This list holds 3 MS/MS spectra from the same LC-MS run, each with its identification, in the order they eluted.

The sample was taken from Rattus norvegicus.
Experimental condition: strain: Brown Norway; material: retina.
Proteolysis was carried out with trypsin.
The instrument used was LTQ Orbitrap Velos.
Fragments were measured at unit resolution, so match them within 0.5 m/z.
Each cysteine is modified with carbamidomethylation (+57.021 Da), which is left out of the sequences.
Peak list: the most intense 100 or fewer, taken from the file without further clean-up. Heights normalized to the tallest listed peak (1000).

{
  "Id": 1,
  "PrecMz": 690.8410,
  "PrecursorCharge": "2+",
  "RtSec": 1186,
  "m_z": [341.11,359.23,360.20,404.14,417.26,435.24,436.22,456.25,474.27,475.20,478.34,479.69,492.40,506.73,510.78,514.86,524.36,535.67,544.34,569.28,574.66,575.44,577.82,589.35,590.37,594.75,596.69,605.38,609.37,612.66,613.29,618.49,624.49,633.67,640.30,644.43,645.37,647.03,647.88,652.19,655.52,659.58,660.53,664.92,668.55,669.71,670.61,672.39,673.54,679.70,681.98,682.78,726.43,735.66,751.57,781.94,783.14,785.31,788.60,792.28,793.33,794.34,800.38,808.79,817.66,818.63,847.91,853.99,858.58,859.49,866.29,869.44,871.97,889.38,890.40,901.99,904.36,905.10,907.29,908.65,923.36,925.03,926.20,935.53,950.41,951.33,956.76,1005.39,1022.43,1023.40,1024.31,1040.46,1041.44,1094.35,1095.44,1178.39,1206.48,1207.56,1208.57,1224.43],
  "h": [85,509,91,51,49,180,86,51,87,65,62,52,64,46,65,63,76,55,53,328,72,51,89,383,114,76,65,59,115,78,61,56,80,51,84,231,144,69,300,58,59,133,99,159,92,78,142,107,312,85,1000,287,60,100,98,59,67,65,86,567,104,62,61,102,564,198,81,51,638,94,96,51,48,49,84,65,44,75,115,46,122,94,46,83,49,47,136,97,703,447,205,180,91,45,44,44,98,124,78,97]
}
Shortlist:
1. LGFRDGTCDALR (confident, 99%)
Peak labels: 359.23 y3, 360.20 y3 13C, 474.27 y4 or b4, 589.35 b5, 590.37 b5 13C, 681.98 parent-H2O++, 792.28 y7, 793.33 y7 13C, 890.40 b8-NH3 or y8-NH3, 907.29 y8 or b8, 1005.39 b9-NH3, 1022.43 b9, 1023.40 b9 13C, 1206.48 b11

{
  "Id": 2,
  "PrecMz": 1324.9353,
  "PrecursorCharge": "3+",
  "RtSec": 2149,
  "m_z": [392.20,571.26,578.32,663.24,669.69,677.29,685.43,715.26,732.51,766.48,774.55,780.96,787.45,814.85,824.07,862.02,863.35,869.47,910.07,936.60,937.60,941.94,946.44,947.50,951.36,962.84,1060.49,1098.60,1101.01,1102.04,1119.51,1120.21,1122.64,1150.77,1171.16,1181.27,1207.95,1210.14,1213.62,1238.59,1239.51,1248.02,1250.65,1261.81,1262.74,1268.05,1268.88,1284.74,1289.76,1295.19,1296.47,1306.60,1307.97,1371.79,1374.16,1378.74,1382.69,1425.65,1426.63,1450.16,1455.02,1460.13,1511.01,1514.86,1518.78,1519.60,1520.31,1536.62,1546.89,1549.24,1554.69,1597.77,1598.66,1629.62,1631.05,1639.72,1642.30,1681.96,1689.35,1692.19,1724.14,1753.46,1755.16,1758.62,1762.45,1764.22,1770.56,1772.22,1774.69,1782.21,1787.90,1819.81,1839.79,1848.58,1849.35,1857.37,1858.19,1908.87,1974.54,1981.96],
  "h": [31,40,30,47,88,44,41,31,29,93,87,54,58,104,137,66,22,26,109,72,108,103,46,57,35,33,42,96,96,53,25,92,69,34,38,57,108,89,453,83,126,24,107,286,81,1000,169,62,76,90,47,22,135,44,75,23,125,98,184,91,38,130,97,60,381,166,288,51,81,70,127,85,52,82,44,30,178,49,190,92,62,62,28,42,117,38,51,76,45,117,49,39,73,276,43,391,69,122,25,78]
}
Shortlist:
1. GDYPCWSAWSGSSGHHSNQLLSFRPVLCANHSDSR (fairly confident, 90%)
Peak labels: 715.26 y6, 936.60 y16++, 937.60 b8, 946.44 y8, 1101.01 y19++, 1207.95 b22++, 1213.62 y32+++, 1238.59 y11-NH3 or y21++, 1239.51 a11, 1268.05 y33+++, 1425.65 y26++, 1518.78 y27++, 1554.69 y28++, 1597.77 y29++, 1629.62 b29++, 1981.96 y17-H2O

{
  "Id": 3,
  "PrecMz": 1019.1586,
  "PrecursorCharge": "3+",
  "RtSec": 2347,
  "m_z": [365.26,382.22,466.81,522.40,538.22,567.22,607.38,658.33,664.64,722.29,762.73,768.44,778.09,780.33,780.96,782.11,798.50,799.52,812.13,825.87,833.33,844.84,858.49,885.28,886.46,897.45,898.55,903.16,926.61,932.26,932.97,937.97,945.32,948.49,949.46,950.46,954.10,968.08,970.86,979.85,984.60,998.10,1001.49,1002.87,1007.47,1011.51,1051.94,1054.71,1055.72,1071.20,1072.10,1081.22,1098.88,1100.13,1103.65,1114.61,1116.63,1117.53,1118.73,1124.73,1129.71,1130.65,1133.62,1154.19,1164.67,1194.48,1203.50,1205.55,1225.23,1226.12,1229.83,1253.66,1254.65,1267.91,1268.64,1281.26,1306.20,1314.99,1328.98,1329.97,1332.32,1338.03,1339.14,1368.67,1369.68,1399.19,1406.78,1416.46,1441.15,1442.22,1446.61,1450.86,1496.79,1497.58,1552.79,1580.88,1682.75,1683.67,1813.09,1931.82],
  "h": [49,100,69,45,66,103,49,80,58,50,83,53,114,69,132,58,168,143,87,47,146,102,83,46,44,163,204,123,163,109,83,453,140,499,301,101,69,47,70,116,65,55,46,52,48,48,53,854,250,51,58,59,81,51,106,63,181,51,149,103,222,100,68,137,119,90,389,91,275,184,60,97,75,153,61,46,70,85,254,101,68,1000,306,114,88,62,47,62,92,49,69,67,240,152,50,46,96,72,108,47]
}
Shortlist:
1. LMHPQPEDPAKESVQDENLVFEEFAR (confident, 99%)
Peak labels: 382.22 b3, 522.40 y4, 607.38 b5, 798.50 y6 or y13++, 833.33 b7, 844.84 b15++, 897.45 y7, 948.49 b8, 949.46 b8 13C, 970.86 y16++, 1054.71 y18++, 1071.20 b19-H2O++, 1116.63 b10, 1117.53 b10 13C, 1124.73 y9, 1129.71 b20++, 1194.48 b21-H2O++ or b21-NH3++, 1203.50 b21++, 1225.23 y21++, 1253.66 y10, 1254.65 y10 13C, 1267.91 b22++, 1332.32 b23++, 1338.03 y23++, 1368.67 y11, 1369.68 y11 13C, 1441.15 b25++, 1496.79 y12, 1682.75 y14, 1683.67 y14 13C, 1931.82 b17